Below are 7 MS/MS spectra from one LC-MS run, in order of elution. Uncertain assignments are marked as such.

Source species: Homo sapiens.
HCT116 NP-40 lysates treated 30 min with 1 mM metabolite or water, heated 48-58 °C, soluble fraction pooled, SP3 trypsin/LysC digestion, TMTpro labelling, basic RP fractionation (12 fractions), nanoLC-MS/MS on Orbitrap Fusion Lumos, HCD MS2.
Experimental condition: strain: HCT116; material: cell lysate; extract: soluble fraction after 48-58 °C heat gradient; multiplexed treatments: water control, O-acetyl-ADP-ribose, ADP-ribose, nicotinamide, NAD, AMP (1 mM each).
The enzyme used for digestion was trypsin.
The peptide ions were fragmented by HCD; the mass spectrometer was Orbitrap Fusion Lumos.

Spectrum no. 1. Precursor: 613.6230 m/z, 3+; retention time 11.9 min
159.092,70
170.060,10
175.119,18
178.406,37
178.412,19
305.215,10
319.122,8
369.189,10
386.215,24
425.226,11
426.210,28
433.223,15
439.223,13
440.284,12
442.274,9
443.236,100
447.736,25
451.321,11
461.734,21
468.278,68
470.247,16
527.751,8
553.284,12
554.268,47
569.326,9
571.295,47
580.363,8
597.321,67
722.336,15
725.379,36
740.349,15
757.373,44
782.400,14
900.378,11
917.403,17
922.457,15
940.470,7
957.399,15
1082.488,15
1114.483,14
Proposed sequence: [+304.2071]-YEQGT[-18.0106]GC[+57.0215]WQGPNR (probable, 90%)
Molecular formula: C73[13C]7H116N22[15N]2O24S
Precursor mass error: -1.0 ppm
Explained intensity: 75%
Measured neutral mass: 1837.847 Da
Ion assignments: {"y1": 175.119, "y3": 386.215, "y4": 443.236, "y5": 571.295, "y6": 757.373, "y7": 917.403, "y10": 1114.483, "b1": 468.278, "b2": 597.321, "b3": 725.379, "b4": 782.400, "b6": 922.457, "b7": 1082.488, "y3-NH3": 369.189, "y4-H2O": 425.226, "y4-NH3": 426.210, "y5-NH3": 554.268, "y6-NH3": 740.349, "y7-NH3": 900.378, "y8-NH3": 957.399, "a1": 440.284, "a2": 569.326, "imm W": 159.092, "cleaved tag": 305.215}

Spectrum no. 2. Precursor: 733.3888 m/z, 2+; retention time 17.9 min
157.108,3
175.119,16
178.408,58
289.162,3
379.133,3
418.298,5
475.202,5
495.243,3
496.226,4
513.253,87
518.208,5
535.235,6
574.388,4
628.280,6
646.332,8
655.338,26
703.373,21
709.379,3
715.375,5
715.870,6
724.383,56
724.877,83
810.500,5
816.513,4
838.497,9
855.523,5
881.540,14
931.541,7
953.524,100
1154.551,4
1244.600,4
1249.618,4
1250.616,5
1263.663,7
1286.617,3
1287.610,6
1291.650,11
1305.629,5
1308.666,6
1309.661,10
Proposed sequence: [+304.2071]-LGVIEDHSNR, carrying a sodium ion in place of a proton (+21.982 Da) at an undetermined site (probable, 90%)
Measured neutral mass: 1464.763 Da
Ion assignments: {"y1": 175.119, "y2": 289.162, "y4": 513.253, "y5": 628.280, "b1": 418.298, "b3": 574.388, "b5": 838.497, "b6": 953.524, "b9": 1291.650, "b9++": 646.332, "y1-H2O": 157.108, "y4-H2O": 495.243, "a5": 810.500, "a9": 1263.663, "precursor-H2O++": 724.383, "precursor-NH3++": 724.877}

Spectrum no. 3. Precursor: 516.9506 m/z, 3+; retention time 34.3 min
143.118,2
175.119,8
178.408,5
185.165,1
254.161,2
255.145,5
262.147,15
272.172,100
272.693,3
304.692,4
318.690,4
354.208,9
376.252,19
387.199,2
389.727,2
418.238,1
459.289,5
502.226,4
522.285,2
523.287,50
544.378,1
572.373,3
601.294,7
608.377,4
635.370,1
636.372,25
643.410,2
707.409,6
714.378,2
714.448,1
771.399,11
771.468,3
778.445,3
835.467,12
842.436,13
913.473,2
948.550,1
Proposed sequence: [+304.2071]-AM[+15.9949]IAAGLVDDPR (secure, 99%)
Molecular formula: C60[13C]7H114N16[15N]2O21S
Precursor mass error: -0.2 ppm
Explained intensity: 85%
Measured neutral mass: 1547.830 Da
Specificity: one end was not made by the enzyme
Ion assignments: {"y1": 175.119, "y2": 272.172, "y3": 387.199, "y4": 502.226, "y5": 601.294, "y6": 714.378, "y7": 771.399, "y8": 842.436, "y9": 913.473, "b1": 376.252, "b2": 523.287, "b3": 636.372, "b4": 707.409, "b5": 778.445, "b6": 835.467, "b7": 948.550, "y2-H2O": 254.161, "y2-NH3": 255.145, "b2-CH4SO": 459.289, "b3-CH4SO": 572.373, "b4-CH4SO": 643.410, "b5-CH4SO": 714.448, "b6-CH4SO": 771.468, "a3": 608.377}

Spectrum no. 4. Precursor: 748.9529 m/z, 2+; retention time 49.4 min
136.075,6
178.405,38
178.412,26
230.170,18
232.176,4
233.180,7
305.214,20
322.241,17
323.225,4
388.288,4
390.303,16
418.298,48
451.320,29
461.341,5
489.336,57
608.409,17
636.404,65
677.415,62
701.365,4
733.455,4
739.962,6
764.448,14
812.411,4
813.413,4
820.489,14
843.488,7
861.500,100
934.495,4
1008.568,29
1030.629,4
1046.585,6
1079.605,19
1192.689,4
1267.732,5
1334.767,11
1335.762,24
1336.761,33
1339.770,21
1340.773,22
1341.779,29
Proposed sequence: [+304.2071]-LAFPSPEK[+304.2071] (secure, 99%)
Molecular formula: C58[13C]14H115N11[15N]4O18
Precursor mass error: +1.1 ppm
Explained intensity: 63%
Measured neutral mass: 1495.891 Da
Specificity: one end was not made by the enzyme
Ion assignments: {"y1": 451.320, "y3": 677.415, "y4": 764.448, "y5": 861.500, "y6": 1008.568, "y7": 1079.605, "b1": 418.298, "b2": 489.336, "b3": 636.404, "b4": 733.455, "b5": 820.489, "b7": 1046.585, "y5-H2O": 843.488, "a1": 390.303, "a2": 461.341, "a3": 608.409, "cleaved tag": 305.214}

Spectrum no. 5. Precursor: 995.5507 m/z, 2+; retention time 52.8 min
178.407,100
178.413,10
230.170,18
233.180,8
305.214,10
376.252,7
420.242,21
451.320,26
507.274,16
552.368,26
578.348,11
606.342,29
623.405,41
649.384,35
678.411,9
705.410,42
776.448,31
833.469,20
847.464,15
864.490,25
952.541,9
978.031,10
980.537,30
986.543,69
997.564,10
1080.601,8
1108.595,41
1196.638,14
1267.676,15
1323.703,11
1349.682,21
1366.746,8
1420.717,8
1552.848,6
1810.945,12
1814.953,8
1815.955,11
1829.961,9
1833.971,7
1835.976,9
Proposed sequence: none found
Measured neutral mass: 1989.087 Da

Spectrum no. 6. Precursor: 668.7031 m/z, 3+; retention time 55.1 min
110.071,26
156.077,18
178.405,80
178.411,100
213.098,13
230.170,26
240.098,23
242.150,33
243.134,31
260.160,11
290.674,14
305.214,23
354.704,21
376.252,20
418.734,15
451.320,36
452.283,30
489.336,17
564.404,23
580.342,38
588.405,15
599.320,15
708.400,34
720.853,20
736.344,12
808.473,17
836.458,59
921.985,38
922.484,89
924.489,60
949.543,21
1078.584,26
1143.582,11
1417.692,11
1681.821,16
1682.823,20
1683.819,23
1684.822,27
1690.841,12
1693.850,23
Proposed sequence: [+304.2071]-AIVIC[+57.0215]PTDEDLK[+304.2071] and a sodium ion in place of a proton (+21.982 Da), position not fixed by the fragments (uncertain, 40%)
Measured neutral mass: 2003.087 Da
Ion assignments: {"y1": 451.320, "y2": 564.404, "y4": 808.473, "y7": 1143.582, "b1": 376.252, "b2": 489.336, "b3": 588.405, "cleaved tag": 305.214}

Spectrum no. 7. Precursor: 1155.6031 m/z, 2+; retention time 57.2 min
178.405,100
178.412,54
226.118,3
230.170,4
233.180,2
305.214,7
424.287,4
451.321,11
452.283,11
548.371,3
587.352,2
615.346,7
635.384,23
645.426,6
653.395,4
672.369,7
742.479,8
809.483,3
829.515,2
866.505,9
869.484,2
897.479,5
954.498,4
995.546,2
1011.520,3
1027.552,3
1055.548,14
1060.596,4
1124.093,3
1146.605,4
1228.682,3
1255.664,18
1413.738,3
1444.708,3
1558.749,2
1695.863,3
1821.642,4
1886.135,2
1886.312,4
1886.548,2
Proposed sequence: [+304.2071]-FYGPQGTPYEGGVW[+15.9949]K[+304.2071] (probable, 90%)
Molecular formula: C97[13C]14H158N20[15N]4O29
Precursor mass error: -2.6 ppm
Explained intensity: 43%
Measured neutral mass: 2309.192 Da
Ion assignments: {"y1": 451.321, "y2": 653.395, "y4": 809.483, "y5": 866.505, "y6": 995.546, "y8": 1255.664, "y10": 1413.738, "y13": 1695.863, "b1": 452.283, "b2": 615.346, "b3": 672.369, "b5": 897.479, "b6": 954.498, "b7": 1055.548, "b10": 1444.708, "b12": 1558.749, "y2-H2O": 635.384, "a1": 424.287, "a2": 587.352, "a5": 869.484, "a7": 1027.552, "precursor-H2O++": 1146.605, "cleaved tag": 305.214}